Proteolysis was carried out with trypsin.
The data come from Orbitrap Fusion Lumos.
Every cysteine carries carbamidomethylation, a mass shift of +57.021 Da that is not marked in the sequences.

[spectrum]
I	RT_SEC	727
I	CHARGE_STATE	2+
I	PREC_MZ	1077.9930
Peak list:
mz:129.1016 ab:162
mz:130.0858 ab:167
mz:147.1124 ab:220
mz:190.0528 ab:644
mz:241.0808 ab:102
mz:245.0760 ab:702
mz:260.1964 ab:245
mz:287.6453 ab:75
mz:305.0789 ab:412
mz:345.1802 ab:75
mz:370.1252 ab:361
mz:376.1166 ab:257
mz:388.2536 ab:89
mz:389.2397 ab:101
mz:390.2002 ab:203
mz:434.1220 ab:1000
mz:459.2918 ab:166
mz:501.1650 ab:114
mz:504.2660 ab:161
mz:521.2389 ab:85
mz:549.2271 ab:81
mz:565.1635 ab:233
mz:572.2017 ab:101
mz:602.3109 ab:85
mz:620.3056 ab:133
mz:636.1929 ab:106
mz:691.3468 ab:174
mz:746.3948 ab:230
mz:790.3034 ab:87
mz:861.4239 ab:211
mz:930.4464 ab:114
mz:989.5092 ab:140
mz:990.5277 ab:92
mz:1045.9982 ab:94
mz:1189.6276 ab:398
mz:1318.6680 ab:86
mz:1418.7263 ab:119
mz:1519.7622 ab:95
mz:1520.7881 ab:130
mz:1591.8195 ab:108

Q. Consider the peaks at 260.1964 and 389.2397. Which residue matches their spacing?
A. With a residue mass of 129.0426, glutamate (E) matches the gap of 129.0433.

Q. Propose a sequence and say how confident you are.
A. (+42.01)-M(+15.99)DEMATTQISKDELDELK
Certainty: confident

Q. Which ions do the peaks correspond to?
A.
  147.11 y1
  260.20 y2
  389.24 y3
  504.27 y4
  746.39 y6
  861.42 y7
  989.51 y8
  1189.63 y10
  1418.73 y12
  1519.76 y13
  190.05 b1
  305.08 b2
  434.12 b3
  565.16 b4
  636.19 b5
  129.10 y1-H2O
  130.09 y1-NH3
  241.08 b2-CH4SO
  370.13 b3-CH4SO
  501.17 b4-CH4SO
  572.20 b5-CH4SO
  1046.00 prec-CH4SO 2+
  245.08 DE internal
  376.12 DEM internal

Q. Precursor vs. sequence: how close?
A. Theory gives m/z 1077.9927; the error is then +0.3 ppm.

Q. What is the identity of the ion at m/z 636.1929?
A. Ion b5 is the peak at m/z 636.1929: the first 5 residues (MDEMA), charge 1+.